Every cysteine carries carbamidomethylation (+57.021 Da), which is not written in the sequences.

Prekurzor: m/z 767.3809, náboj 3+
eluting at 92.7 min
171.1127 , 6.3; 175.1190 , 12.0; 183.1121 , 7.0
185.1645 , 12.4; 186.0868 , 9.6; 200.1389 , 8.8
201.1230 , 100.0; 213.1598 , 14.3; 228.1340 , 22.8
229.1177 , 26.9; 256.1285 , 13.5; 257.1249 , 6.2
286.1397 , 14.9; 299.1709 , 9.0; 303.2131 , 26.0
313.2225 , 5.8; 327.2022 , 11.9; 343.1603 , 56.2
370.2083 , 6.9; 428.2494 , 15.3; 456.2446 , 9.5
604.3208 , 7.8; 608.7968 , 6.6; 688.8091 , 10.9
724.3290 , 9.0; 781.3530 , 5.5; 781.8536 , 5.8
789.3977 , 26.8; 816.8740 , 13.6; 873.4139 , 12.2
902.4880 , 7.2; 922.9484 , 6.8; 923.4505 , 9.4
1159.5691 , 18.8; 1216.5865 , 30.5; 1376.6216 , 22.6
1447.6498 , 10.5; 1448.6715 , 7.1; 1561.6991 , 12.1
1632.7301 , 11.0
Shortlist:
#1 DLGGIVLANACGPCIGQWDRK (almost certain)
PTMs: only the fixed ones | Formula: C98H158N30O30S2 | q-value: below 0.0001 | Source protein: Aconitate hydratase, mitochondrial (ACO2, Q99798) | Residues: 438-458 | Observed mass: 2299.121 Da | Stretches of unproven order: D1-L2, P13-C14, G16-Q17, W18-D19, R20-K21
Assignments: 171.1127 int. LG, 185.1645 int. IV-CO, 186.0868 int. AN, 201.1230 a(2), 213.1598 int. IV, 228.1340 int. LGG, 229.1177 b(2), 257.1249 int. ANA, 286.1397 b(3), 299.1709 int. LAN, 303.2131 y(2), 327.2022 int. GGIV, 343.1603 b(4), 370.2083 int. LANA, 428.2494 a(5), 456.2446 b(5), 604.3208 y(4), 608.7968 y(10)++, 688.8091 y(11)++, 724.3290 y(12)++, 781.3530 y(13)++, 781.8536 y(13)++ isotope, 789.3977 y(6), 816.8740 y(14)++, 873.4139 y(15)++, 902.4880 y(7), 922.9484 y(16)++, 923.4505 y(16)++ isotope, 1159.5691 y(9), 1216.5865 y(10), 1376.6216 y(11), 1447.6498 y(12), 1561.6991 y(13), 1632.7301 y(14)

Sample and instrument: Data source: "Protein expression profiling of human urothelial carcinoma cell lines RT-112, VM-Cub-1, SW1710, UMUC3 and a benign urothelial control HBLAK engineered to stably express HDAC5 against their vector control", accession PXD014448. Taxonomy: Homo sapiens. Conditions of this sample: strain: RT-112; material: cultured cells; genotype: HDAC5 overexpression (lentiviral); health: urothelial carcinoma; medium: DMEM GlutaMAX with 10% fetal calf serum. The sample was digested using trypsin. Instrument: Q Exactive, HCD.